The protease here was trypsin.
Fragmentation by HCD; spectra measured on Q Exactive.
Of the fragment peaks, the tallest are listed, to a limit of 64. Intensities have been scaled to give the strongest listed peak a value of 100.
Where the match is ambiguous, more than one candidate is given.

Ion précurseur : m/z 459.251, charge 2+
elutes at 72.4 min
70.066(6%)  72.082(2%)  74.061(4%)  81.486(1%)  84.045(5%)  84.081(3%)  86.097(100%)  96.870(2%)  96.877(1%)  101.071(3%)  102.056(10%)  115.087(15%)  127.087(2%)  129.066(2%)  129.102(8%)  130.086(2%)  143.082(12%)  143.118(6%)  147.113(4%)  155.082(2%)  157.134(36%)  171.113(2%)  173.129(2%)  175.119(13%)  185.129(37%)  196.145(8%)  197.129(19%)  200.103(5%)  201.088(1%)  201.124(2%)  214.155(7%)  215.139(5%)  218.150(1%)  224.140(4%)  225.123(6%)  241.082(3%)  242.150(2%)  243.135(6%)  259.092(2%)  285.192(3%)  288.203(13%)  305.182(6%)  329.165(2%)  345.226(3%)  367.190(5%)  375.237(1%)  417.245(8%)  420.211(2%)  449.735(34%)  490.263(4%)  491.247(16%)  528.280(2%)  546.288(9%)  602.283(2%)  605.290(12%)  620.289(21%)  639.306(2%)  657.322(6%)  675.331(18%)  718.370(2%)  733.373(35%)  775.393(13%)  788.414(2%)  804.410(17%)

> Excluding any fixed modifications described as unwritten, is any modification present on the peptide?
No, nothing to report.

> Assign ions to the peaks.
147.113 = y(1) | 218.150 = y(2) | 305.182 = y(3) | 420.211 = y(4) | 491.247 = y(5) | 620.289 = y(6) | 733.373 = y(7) | 367.190 = y(7)++ | 804.410 = y(8) | 185.129 = b(2) | 129.102 = y(1)-H2O | 130.086 = y(1)-NH3 | 201.124 = y(2)-NH3 | 602.283 = y(6)-H2O | 157.134 = a(2) | 201.088 = int. EA | 215.139 = int. LE-CO | 225.123 = int. LE-H2O | 243.135 = int. LE | 84.045 = imm(E-H2O) | 84.081 = imm(K-NH3) | 86.097 = imm(L/I) | 102.056 = imm(E)

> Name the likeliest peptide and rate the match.
LALEADSAK (0.99)
Likely interfering peptide: QLEEEIR (2+, m/z 458.74): 175.119 = y(1) | 242.150 = b(2) | 288.203 = y(2) | 417.245 = y(3) | 546.288 = y(4) | 675.331 = y(5) | 788.414 = y(6)